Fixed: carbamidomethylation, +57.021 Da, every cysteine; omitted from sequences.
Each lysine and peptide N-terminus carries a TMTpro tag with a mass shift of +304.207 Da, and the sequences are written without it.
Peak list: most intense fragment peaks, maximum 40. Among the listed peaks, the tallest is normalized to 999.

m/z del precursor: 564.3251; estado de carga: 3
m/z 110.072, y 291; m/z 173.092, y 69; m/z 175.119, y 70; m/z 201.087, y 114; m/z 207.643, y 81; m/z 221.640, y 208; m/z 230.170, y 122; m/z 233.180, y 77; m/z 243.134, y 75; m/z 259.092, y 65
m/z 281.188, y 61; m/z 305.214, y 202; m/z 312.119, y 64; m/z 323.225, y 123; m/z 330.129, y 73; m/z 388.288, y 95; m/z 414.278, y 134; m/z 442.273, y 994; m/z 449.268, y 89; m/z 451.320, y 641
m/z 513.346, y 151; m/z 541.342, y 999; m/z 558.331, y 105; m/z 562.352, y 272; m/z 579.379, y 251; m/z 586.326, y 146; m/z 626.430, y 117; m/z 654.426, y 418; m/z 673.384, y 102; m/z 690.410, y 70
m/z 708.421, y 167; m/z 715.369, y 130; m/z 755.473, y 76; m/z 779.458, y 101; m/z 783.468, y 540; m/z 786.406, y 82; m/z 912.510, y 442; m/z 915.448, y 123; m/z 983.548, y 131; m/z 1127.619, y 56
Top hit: HVLEEAEQK
Confidence: 0.99
Modified residues: only the fixed ones
Chemical formula: C62[13C]14H125N15[15N]4O23
Calculated monoisotopic mass: 1689.9547 Da
Intensity explained: 82%
Bonds covered: 8 of 8
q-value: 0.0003
Protein: LOW QUALITY PROTEIN: synemin (SYNM, A0A9F2R8W2)
Residues: 477-485
Taxon: Python bivittatus
Neutral mass: 1689.953 Da
Fragment ions:
451.320 y1
579.379 y2
708.421 y3
779.458 y4
442.273 b1
221.640 b1(2+)
541.342 b2
654.426 b3
783.468 b4
912.510 b5
983.548 b6
562.352 y2-17
690.410 y3-18
414.278 a1
513.346 a2
626.430 a3
755.473 a4
173.092 internal-EA-28
201.087 internal-EA
243.134 internal-LE
259.092 internal-EE
312.119 internal-EEA-18
330.129 internal-EEA
110.072 imm. H
305.214 tag ion

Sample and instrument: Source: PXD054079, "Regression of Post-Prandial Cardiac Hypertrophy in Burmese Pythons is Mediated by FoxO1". Sample species: Python bivittatus. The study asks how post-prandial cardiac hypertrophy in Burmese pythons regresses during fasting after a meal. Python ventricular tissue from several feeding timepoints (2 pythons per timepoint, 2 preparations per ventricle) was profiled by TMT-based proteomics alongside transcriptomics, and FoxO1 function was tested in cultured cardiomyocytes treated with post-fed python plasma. Sample conditions: material: heart ventricle tissue; mixed: pooled feeding timepoints (TMT multiplex). Protease for the digest: trypsin. MS used: Q Exactive HF-X. The peak lists were processed by MaxQuant, which moves fragments of known charge to their 1+ m/z.